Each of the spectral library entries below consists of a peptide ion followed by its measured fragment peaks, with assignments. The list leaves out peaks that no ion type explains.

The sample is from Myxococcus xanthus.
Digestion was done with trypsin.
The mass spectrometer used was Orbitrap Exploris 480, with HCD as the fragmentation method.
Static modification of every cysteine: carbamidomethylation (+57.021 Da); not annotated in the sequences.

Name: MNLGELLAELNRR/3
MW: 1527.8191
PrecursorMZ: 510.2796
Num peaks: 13
436.2613 7 y7 2+
492.8000 34 y8 2+
504.6013 14 prec-NH3 3+
504.9316 17 prec-NH3 3+ 13C
505.2645 18 prec-NH3 3+ 13C2
557.3244 18 y9 2+
585.8329 100 y10 2+
642.3751 92 y11 2+
670.3667 11 y5-NH3
690.8804 28 y12-NH3 2+
699.3966 82 y12 2+
741.4005 10 y6-NH3
854.4913 11 y7-NH3
Estimated confidence: 0.99

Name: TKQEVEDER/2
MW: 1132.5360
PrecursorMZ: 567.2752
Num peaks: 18
304.1631 53 y2
340.1983 7 b3-H2O
358.2102 13 b3
419.1901 5 y3
443.6996 10 y7-H2O 2+
487.2440 5 b4
516.7520 14 y8 2+
548.2338 12 y4
558.2685 16 prec-H2O 2+
558.7688 19 prec-NH3 2+
647.2987 20 y5
758.3418 5 y6-H2O
776.3398 45 y6
812.3765 6 b7-H2O
830.3969 15 b7
886.3999 14 y7-H2O
887.3734 19 y7-NH3
904.4014 100 y7
Estimated confidence: 0.99